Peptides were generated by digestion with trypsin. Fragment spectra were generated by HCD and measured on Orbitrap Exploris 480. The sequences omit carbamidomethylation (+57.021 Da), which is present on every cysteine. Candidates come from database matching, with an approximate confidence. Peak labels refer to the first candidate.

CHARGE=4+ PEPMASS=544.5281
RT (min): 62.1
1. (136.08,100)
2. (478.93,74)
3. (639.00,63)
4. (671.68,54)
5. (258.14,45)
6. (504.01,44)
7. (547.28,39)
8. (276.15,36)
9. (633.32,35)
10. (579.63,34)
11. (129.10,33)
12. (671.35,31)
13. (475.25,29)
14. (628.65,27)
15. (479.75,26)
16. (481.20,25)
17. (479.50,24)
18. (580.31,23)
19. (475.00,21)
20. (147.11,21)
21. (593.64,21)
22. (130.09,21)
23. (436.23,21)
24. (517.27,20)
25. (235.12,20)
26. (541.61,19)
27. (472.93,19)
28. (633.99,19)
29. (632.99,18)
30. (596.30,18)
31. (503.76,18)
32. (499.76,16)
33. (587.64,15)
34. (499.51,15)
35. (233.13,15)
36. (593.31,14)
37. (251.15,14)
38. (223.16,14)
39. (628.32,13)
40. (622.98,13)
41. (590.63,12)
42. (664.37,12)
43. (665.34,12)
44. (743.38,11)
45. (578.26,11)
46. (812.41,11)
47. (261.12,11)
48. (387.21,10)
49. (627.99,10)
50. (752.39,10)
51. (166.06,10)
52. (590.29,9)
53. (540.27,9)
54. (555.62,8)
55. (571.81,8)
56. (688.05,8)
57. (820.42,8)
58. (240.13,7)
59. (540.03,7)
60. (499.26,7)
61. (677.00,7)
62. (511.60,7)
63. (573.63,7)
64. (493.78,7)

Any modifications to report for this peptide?
No modification to report.

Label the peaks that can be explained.
ion	m/z
y1-H2O+	129.10
y1-NH3+	130.09
imm. Y	136.08
y1+	147.11
a2+	233.13
y2-H2O+	258.14
b2+	261.12
y2+	276.15
y7-NH3++	436.23
y11+++	478.93
y15++++	479.50
y15++++ isotope	479.75
internal-HIDD	481.20
y16++++	503.76
y12+++	517.27
parent-H2O++++	540.03
parent-NH3++++	540.27
y13+++	555.62
internal-PHIDD	578.26
y14+++	593.31
y14+++ isotope	593.64
b15+++	633.99
y15+++	639.00
y16+++	671.35
y16+++ isotope	671.68
b16+++	677.00

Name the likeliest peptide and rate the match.
YPHIDDYRRAVRELDEK
Confidence in the match: 99%